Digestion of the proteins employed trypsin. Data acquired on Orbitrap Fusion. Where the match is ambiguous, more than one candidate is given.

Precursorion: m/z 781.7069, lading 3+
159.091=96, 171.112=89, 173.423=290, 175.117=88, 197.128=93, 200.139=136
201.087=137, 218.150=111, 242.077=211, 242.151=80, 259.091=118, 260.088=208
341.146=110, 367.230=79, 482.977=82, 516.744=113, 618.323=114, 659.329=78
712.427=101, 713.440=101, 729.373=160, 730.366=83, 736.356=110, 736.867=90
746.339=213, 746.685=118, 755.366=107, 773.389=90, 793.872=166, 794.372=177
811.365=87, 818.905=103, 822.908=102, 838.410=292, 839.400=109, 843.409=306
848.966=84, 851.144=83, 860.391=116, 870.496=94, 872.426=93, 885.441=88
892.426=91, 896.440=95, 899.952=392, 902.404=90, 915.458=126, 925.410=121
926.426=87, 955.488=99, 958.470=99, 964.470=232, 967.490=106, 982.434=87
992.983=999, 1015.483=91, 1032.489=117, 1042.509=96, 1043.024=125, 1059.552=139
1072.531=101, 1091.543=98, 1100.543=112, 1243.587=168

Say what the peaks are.
175.117 (y1) | 242.077 (b3-H2O) | 260.088 (b3) | 341.146 (b4-H2O) | 618.323 (y6) | 736.356 (y13²⁺) | 793.872 (y14²⁺) | 794.372 (y14²⁺+i) | 838.410 (y8) | 843.409 (y15²⁺) | 899.952 (y16²⁺) | 926.426 (b18-H2O²⁺) | 964.470 (y17²⁺) | 992.983 (y18²⁺) | 1042.509 (y19²⁺) | 1243.587 (y11)

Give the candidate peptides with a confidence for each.
DGSVGEIVDEVYNKGYGSVAER (0.99)

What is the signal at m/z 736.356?
m/z 736.356 is due to y13²⁺, that is, the last 13 residues (EVYNKGYGSVAER), charge 2+.

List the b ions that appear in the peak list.
b3.

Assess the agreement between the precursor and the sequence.
Expected m/z 781.7082; deviation -1.6 ppm.